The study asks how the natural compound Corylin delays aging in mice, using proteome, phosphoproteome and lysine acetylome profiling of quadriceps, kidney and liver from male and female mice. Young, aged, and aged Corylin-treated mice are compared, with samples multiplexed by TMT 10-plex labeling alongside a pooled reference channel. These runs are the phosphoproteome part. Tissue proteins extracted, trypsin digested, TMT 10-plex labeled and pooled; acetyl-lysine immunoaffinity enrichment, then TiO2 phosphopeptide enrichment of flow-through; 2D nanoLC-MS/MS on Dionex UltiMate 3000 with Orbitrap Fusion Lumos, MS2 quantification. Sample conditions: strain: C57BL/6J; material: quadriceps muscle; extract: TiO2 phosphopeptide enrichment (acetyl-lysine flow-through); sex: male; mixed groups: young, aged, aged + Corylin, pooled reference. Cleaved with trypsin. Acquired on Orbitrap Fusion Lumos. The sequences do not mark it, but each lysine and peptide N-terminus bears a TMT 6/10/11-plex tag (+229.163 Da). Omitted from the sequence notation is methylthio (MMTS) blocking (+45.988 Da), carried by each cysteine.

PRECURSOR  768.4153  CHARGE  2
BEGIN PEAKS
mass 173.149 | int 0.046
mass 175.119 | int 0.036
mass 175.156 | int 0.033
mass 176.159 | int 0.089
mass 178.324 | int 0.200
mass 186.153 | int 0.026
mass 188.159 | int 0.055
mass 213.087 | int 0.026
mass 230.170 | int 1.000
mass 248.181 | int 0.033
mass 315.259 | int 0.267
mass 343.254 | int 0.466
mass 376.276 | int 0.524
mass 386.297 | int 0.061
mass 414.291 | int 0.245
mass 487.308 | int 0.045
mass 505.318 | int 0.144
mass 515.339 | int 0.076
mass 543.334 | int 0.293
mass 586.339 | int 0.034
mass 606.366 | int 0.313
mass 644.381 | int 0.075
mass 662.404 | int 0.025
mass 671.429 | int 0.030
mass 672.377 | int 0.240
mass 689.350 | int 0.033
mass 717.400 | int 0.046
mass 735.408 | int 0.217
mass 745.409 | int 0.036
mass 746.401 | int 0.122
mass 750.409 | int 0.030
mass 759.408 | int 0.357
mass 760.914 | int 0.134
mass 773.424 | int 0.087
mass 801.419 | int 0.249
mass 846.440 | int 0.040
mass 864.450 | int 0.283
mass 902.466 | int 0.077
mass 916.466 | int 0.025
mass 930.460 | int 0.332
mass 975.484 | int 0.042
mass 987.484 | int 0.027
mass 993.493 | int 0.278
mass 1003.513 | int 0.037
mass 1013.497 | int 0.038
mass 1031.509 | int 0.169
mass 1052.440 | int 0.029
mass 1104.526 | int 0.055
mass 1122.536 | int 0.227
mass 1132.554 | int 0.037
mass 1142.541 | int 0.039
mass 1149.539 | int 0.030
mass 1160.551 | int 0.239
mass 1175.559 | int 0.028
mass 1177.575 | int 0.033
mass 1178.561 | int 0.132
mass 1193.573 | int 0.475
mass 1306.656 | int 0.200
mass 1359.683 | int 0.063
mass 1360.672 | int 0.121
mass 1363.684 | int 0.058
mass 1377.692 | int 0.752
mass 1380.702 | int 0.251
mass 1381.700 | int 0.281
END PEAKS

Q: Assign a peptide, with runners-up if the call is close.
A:
#1 LAQ[+0.9840]EEETEK 0.99

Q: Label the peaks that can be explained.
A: 230.170 (intact tag), 315.259 (a1), 343.254 (b1), 376.276 (y1), 386.297 (a2), 414.291 (b2), 487.308 (y2-H2O), 505.318 (y2), 515.339 (a3), 543.334 (b3), 606.366 (y3), 644.381 (a4), 672.377 (b4), 717.400 (y4-H2O), 735.408 (y4), 759.408 (precursor-H2O 2+), 773.424 (a5), 801.419 (b5), 846.440 (y5-H2O), 864.450 (y5), 902.466 (a6), 930.460 (b6), 975.484 (y6-H2O), 993.493 (y6), 1003.513 (a7), 1013.497 (b7-H2O), 1031.509 (b7), 1104.526 (y7-H2O), 1122.536 (y7), 1132.554 (a8), 1142.541 (b8-H2O), 1160.551 (b8), 1175.559 (y8-H2O), 1193.573 (y8)

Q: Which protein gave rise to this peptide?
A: Ankyrin repeat domain-containing protein 2 (Ankrd2, Q9WV06), residues 18 to 26.

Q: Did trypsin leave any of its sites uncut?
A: It has none.

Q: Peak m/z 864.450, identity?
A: The peak at m/z 864.450 belongs to y5, i.e. the last 5 residues (EETEK), charge 1+.